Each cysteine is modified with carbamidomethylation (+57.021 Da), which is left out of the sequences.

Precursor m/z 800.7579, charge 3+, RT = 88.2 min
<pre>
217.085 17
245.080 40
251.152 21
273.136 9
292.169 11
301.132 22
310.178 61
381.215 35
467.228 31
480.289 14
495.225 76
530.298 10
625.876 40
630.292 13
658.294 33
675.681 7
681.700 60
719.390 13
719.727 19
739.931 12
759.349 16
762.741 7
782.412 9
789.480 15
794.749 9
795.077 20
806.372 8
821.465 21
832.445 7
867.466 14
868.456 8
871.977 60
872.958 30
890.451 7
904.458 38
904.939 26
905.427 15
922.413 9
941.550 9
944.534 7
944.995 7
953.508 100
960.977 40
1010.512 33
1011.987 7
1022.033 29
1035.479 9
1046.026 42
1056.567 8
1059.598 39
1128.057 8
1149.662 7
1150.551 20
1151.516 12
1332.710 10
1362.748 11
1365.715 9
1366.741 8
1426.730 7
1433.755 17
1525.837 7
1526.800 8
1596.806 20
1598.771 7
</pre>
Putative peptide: DELHYTYLDTFGRPVIVAYK, 0.99
Matched intensity: 68% | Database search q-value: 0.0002 | From protein: Dolichyl-diphosphooligosaccharide--protein glycosyltransferase subunit 1 (RPN1, P04843) | Protein's organism: Homo sapiens | Observed mass: 2399.252 Da | Cleavage: one end was not made by the enzyme | Order not fixed by the main ion series: D1-E2, F11-R13, P14-I16, Y19-K20
Labelled peaks:
y2: 310.178
y3: 381.215
y4: 480.289
y7: 789.480
y10: 1149.662
y11^2: 625.876
y13^2: 739.931
y14^2: 821.465
y15^2: 871.977
y16^2: 953.508
y17^2: 1022.033
y17^3: 681.700
y18^3: 719.390
b2: 245.080
b4: 495.225
b5: 658.294
b8: 1035.479
b13^2: 806.372
b16^2: 960.977
b17^2: 1010.512
b18^2: 1046.026
y16-NH3^2: 944.995
a2: 217.085
a4: 467.228
a5: 630.292
prec-H2O^3: 794.749
prec-NH3^3: 795.077
LH internal: 251.152
HY-CO internal: 273.136
HY internal: 301.132
y18^3 13C: 719.727

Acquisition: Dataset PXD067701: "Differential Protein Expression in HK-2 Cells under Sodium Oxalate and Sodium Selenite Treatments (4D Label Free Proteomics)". In terms of species, the sample is from Homo sapiens. The digesting enzyme was trypsin. Acquisition details: instrument Q Exactive, fragmentation HCD.